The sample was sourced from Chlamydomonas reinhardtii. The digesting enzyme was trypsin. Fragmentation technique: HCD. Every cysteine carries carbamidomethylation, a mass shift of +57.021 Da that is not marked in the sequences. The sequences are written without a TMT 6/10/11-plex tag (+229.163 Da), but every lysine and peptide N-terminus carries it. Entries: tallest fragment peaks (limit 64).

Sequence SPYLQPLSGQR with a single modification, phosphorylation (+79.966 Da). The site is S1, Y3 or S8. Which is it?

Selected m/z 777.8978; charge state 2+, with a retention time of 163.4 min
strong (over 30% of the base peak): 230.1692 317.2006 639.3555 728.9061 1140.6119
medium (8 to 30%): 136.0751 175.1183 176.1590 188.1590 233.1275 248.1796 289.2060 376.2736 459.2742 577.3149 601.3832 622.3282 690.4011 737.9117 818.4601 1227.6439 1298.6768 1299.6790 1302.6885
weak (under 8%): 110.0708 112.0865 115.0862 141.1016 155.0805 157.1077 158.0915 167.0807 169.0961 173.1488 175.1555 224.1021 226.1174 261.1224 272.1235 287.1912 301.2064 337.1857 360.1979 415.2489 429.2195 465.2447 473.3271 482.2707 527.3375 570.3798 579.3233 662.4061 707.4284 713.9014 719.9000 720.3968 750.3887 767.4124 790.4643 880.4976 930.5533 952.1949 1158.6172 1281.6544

Modification at S8 explains b3 at 577.3149, b4 at 690.4011 and b5 at 818.4601; modification at Y3 does not. The observation of b1 at 317.2006, b4 at 690.4011 and b5 at 818.4601 is consistent with S8 and inconsistent with S1. The modification is placed on S8, which gives SPYLQPLS(+79.97)GQR.

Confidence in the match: confident, 99%
Matched peaks:
112.0865,R-NH3 immonium
136.0751,Y immonium
157.1077,y1-H2O
158.0915,y1-NH3
175.1183,y1
226.1174,internal QP
230.1692,whole tag
233.1275,internal PY-CO
261.1224,internal PY
289.2060,a1
317.2006,b1
360.1979,y3
429.2195,y4-H3PO4
577.3149,b3
639.3555,y6-H3PO4
662.4061,a4
690.4011,b4
728.9061,p-H3PO4²⁺
767.4124,y7-H3PO4
790.4643,a5
818.4601,b5
880.4976,y8-H3PO4
1140.6119,y10-H3PO4